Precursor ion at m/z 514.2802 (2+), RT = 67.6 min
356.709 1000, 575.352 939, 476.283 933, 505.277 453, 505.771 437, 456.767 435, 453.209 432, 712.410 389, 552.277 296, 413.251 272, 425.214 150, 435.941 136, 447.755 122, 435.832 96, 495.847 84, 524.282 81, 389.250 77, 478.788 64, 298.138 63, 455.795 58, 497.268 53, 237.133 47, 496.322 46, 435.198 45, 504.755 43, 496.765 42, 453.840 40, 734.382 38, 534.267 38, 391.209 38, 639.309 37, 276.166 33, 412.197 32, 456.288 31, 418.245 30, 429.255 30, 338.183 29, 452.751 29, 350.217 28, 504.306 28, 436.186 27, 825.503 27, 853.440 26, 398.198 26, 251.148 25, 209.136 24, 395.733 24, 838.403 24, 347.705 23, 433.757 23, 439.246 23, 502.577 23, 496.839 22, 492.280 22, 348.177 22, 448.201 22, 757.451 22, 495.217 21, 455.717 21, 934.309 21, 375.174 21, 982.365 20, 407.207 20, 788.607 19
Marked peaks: y2 +TR at 276.166 | y3 +I at 389.250 | y4 +S at 476.283 | y5 +V at 575.352 | y6 +H at 712.410 | y6^2 at 356.709 | y7^2 +L at 413.251 | y8^2 +S at 456.767 | b4 at 453.209 | b5 +V at 552.277 | b6 +S at 639.309 | b8 +IT at 853.440 | y6-18^2 at 347.705 | b3-18 at 298.138 | b4-18 at 435.198 | b5-18 at 534.267 | b7-18 at 734.382 | a4 at 425.214 | a5 at 524.282 | precursor-18^2 at 505.277 | precursor-17^2 at 505.771 | internal HV at 237.133 | internal LH at 251.148 | internal SLH at 338.183 | internal LHV at 350.217
Plausible peptides:
  DSLHVSITR (99%)
Calculated mass: 1026.5458 Da; Matched intensity: 81%; Cleavages seen: 8 of 8; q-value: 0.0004; Protein's organism: Homo sapiens; Observed mass: 1026.546 Da; Order taken from the database: none

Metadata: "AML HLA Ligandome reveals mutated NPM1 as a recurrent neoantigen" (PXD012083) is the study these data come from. The specimen is from Homo sapiens. The sample: material: peripheral blood mononuclear cells; clinical group: acute myeloid leukemia; extract: HLA-bound peptides (immunoprecipitation). Protease treatment was omitted before the peptides were measured. Which fragmentation method? CID.